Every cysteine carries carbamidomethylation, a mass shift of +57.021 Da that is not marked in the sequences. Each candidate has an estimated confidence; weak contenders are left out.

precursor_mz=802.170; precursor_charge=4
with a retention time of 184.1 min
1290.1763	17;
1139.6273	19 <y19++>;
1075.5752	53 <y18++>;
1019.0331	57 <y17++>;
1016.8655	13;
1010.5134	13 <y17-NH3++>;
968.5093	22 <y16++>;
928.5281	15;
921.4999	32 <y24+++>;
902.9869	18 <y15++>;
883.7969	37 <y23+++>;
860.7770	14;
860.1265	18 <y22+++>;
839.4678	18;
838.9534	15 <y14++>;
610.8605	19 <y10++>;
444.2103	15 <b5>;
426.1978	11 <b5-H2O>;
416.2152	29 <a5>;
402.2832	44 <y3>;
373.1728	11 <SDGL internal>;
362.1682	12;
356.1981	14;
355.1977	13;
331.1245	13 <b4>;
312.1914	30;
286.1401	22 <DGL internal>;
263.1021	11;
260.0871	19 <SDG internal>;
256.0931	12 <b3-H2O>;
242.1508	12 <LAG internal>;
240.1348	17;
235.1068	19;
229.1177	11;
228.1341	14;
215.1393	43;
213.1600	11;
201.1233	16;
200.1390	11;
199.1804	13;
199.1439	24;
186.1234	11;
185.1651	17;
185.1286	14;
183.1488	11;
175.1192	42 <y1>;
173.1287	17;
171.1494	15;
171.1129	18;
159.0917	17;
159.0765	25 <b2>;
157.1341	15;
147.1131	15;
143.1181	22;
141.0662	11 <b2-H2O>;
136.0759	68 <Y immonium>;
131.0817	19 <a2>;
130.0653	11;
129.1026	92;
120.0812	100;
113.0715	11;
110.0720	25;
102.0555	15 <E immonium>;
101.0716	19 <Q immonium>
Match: ASDGLLAGNEKLTMQNLNDRLASYLDKVR (99%)
Theoretical neutral mass: 3204.6561 Da
Cleavages seen: 14 of 28
Protein match: Keratin, type I cytoskeletal 19 (KRT19, P08727)
Position in protein: 71-99
Protein's organism: Homo sapiens

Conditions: Origin (species): Homo sapiens. Recorded for this sample: material: peripheral blood mononuclear cells; treatment: inflammatory stimulation plus dexamethasone; extract: cytoplasmic proteins. The peptide ions were fragmented by HCD.